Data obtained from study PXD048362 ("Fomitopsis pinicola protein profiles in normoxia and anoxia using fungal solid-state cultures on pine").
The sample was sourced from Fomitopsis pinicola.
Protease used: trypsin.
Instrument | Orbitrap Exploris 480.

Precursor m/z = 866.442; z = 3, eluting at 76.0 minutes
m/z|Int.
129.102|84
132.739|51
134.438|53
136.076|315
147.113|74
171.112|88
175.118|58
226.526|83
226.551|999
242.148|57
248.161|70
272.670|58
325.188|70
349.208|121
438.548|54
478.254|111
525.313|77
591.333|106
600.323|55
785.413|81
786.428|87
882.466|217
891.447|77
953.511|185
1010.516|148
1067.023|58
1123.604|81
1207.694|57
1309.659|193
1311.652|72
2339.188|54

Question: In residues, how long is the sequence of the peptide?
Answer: Its length is 25 residues.

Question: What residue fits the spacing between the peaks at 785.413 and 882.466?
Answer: The distance between the peaks is 97.053, which fits the residue mass of proline (P), 97.053.

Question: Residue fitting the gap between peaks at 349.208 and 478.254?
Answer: The gap comes to 129.046. The residue that fits is glutamate (E), residue mass 129.043.

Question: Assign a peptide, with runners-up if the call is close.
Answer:
1. LGATVTGANPAYTAGELQYQLETTK, 0.99

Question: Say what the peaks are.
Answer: y1-18 (129.102), immonium Y (136.076), y1 (147.113), b2 (171.112), b3 (242.148), y2 (248.161), b4-18 (325.188), y3 (349.208), y4 (478.254), b6-18 (525.313), y5 (591.333), b9 (785.413), b10 (882.466), b11 (953.511), y8 (1010.516), y9 (1123.604), y11 (1309.659)